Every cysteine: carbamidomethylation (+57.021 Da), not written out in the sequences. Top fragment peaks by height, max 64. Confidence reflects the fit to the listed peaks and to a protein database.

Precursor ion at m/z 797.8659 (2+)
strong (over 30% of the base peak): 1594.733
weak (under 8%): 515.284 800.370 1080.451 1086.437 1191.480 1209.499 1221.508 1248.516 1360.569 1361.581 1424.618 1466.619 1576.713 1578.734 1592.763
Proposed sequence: GLSKEDAMCAYISK + a sodium ion in place of a proton (+21.982 Da) (site open)
ID confidence: toss-up
Measured neutral mass: 1593.717 Da
Peak labels: 515.284 b5, 1080.451 y9, 1191.480 y10-H2O, 1209.499 y10, 1248.516 b11, 1361.581 b12, 1424.618 y12, 1594.733 p

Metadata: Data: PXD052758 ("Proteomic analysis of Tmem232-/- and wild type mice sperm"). Organism(s): Mus musculus. Sample details: material: sperm from caudal epididymis; time: 8 weeks old; multiplexed genotypes: Tmem232 knockout and wild type. The digest was prepared with trypsin. Acquisition instrument: timsTOF Pro. Charge deconvolution was applied to those fragments whose charge was readable.